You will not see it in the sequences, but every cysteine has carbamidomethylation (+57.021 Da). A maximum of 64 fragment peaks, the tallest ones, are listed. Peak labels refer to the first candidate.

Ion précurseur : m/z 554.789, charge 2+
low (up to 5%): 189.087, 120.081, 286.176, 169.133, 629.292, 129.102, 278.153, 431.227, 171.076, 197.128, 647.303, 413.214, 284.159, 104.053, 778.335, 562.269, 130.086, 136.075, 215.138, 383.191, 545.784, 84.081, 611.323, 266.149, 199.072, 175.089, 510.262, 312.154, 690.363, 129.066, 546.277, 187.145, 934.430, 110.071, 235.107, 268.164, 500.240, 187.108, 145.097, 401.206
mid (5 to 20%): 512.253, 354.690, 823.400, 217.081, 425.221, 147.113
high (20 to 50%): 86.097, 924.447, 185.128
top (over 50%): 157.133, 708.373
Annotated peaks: 157.133 -> a2, 708.373 -> y6, 86.097 -> L/I immonium, 924.447 -> y8, 185.128 -> b2, 512.253 -> y4, 354.690 -> y6^2+, 823.400 -> y7, 217.081 -> internal TD, 425.221 -> y3, 147.113 -> y1, 189.087 -> internal TD-CO, 120.081 -> F immonium, 286.176 -> b3, 169.133 -> internal PV-CO, 129.102 -> y1-H2O, 278.153 -> y2, 431.227 -> internal PVSF, 197.128 -> internal PV, 284.159 -> internal PVS, 104.053 -> M immonium, 562.269 -> internal PVSFM, 130.086 -> y1-NH3, 215.138 -> internal IT, 383.191 -> b4-H2O, 545.784 -> prec-H2O^2+, 84.081 -> K-NH3 immonium, 611.323 -> y5, 266.149 -> internal PVS-H2O, 199.072 -> internal TD-H2O, 510.262 -> y9-H2O^2+, 312.154 -> internal DPV, 690.363 -> y6-H2O, 546.277 -> prec-NH3^2+, 187.145 -> internal IT-CO, 235.107 -> internal SF, 268.164 -> b3-H2O, 187.108 -> internal VS, 401.206 -> b4
Best match: AITDPVSFMK, probability 99%
Modifications: none
Theoretical neutral mass: 1107.5634 Da
Backbone bonds with an ion: 8 of 9
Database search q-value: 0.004
Neutral mass: 1107.563 Da
Cleavage: one end was not made by the enzyme
Order not fixed by the main ion series: A1-I2

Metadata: Salivary glands of four mature females per species dissected, sonicated in extraction buffer, centrifuged; reduced, alkylated, 2D Clean-Up Kit, in-solution trypsin digestion; nanoLC-ESI Q Exactive Plus, positive mode. Digestion protease: trypsin. The experiment used Q Exactive Plus as its mass spectrometer.